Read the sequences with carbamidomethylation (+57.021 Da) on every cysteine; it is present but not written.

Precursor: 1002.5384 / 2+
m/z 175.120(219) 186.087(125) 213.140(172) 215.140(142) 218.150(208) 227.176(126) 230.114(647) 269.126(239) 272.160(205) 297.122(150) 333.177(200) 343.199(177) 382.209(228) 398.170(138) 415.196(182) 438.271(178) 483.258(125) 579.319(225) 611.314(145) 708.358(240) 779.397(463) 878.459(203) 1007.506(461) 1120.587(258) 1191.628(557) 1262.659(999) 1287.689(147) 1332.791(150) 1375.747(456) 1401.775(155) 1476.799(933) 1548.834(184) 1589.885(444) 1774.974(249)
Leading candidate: TQGGAITLAALEVAEFVDAK
Confidence in the match: confident
Competing matches: n/a
Molecular formula: C89H146N22O30 | Calculated monoisotopic mass: 2003.0575 Da | Error: +2.4 ppm | Intensity explained: 79% | Backbone bonds with an ion: 14 of 19 | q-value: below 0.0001
Labelled peaks: int(QG) (186.087), int(IT) (215.140), y2 (218.150), b2 (230.114), b3-H2O (269.126), y3 (333.177), int(GAIT) (343.199), b5-NH3 (398.170), b5 (415.196), y5 (579.319), b7-H2O (611.314), y6 (708.358), y7 (779.397), y8 (878.459), y9 (1007.506), y10 (1120.587), y11 (1191.628), y12 (1262.659), y13 (1375.747), y14 (1476.799), y15 (1589.885), y18 (1774.974)

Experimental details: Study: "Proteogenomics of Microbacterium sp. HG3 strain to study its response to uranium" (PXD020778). Species: Microbacterium sp. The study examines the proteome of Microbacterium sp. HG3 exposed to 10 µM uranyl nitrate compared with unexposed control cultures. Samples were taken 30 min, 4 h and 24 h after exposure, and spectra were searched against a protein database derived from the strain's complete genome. Sample details: strain: HG3. Cleavage enzyme: trypsin. The instrument in this experiment was Q Exactive HF.